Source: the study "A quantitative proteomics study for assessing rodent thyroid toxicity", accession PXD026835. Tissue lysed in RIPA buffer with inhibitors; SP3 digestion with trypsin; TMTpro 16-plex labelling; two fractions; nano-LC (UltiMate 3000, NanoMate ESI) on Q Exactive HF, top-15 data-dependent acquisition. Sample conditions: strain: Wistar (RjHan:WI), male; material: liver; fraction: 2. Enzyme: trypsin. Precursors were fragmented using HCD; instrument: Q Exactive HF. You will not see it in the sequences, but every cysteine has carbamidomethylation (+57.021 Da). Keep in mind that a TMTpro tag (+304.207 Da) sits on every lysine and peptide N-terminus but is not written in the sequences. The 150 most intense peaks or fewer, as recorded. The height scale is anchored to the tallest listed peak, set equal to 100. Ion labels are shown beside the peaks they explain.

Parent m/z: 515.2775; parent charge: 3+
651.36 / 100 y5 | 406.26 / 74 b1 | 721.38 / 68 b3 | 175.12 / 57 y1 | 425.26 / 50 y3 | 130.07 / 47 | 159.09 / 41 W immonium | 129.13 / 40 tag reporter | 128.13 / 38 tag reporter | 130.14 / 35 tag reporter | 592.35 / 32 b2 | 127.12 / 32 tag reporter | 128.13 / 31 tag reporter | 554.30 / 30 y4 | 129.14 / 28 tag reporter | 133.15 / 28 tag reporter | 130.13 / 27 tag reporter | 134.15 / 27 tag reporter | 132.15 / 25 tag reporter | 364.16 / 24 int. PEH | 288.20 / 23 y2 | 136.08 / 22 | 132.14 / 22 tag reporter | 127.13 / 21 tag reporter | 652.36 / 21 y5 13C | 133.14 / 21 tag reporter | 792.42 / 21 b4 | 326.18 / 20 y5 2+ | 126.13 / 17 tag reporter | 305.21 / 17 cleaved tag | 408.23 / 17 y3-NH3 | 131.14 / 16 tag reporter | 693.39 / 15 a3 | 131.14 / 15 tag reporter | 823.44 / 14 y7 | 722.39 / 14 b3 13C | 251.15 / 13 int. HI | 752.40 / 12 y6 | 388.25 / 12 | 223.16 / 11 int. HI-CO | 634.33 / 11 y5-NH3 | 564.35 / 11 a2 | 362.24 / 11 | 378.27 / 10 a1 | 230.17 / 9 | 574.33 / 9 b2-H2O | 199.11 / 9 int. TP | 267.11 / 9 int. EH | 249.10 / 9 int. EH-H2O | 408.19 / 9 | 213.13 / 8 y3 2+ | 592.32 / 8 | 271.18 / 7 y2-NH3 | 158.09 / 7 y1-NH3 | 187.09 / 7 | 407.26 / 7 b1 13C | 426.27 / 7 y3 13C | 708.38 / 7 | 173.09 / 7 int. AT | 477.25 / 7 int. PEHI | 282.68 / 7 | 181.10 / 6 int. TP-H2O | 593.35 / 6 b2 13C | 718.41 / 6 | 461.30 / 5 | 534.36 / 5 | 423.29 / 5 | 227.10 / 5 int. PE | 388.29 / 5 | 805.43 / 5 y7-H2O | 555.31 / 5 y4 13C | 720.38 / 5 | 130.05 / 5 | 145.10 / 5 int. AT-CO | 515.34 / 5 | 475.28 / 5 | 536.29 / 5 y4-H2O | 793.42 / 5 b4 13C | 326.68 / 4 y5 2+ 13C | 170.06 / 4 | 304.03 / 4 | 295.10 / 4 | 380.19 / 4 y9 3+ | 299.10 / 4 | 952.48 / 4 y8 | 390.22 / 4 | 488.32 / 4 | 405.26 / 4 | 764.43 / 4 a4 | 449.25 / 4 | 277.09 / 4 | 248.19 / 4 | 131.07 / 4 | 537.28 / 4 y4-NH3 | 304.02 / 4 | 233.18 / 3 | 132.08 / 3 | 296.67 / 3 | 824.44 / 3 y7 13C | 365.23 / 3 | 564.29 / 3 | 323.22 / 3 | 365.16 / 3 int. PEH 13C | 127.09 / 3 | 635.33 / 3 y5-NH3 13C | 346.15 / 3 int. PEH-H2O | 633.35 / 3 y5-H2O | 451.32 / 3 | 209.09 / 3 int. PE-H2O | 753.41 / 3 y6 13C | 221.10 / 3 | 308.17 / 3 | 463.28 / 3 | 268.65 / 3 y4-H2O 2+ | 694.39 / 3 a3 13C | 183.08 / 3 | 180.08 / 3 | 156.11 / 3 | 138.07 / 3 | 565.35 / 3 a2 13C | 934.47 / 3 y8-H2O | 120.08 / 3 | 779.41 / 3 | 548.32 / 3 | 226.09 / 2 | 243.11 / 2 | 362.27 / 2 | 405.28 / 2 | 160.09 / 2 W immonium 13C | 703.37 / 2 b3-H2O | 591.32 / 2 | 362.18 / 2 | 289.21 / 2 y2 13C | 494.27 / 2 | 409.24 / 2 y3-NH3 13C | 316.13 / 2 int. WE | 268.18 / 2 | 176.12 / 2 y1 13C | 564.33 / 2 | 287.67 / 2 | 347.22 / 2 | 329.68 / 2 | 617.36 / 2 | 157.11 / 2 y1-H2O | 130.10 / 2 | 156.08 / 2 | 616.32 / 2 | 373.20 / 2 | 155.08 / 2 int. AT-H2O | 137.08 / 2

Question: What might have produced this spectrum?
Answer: TWEATPEHIR
Confidence in the match: 99%
Other contenders: n/a